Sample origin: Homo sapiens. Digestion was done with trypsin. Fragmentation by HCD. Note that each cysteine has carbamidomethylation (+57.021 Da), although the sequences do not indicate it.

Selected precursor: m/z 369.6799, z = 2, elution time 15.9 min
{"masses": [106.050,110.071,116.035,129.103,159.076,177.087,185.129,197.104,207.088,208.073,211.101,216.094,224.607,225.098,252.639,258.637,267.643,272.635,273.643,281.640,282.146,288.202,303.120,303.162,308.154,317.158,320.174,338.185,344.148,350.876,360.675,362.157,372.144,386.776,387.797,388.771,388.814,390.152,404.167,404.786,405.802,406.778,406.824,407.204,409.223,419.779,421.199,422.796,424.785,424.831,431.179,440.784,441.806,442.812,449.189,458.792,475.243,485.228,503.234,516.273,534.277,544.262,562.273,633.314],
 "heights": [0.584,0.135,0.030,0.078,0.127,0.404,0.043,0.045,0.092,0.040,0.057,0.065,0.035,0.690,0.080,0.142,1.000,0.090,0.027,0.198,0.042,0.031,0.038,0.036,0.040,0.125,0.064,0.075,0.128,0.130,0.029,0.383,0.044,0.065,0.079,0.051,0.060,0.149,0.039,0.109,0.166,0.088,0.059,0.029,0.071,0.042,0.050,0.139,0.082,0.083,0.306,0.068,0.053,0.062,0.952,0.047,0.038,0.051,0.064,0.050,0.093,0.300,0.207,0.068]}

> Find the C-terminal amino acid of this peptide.
Serine, written S.

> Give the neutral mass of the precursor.
Evaluating 2 × (m/z − 1.00728) gives 737.345 Da.

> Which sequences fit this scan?
SHHSLAS - good, 95%

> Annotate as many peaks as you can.
106.05: y_1 +S, 177.09: y_2 +A, 225.10: b_2 +SH, 362.16: b_3 +H, 449.19: b_4 +S, 562.27: b_5 +L, 281.64: b_5 2+, 633.31: b_6 +A, 317.16: b_6 2+, 159.08: y_2-H2O, 207.09: b_2-H2O, 344.15: b_3-H2O, 431.18: b_4-H2O, 216.09: b_4-H2O 2+, 544.26: b_5-H2O, 272.64: b_5-H2O 2+, 308.15: b_6-H2O 2+, 197.10: a_2, 534.28: a_5, 360.68: precursor-H2O 2+, 185.13: int. LA, 320.17: int. HSL-H2O, 338.19: int. HSL, 475.24: int. HHSL, 110.07: H immonium

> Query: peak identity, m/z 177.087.
m/z 177.087 is labelled y_2, which refers to the last 2 residues (AS), charge 1+.

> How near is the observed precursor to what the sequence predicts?
The calculated m/z comes out at 369.6801, for an error of -0.5 ppm.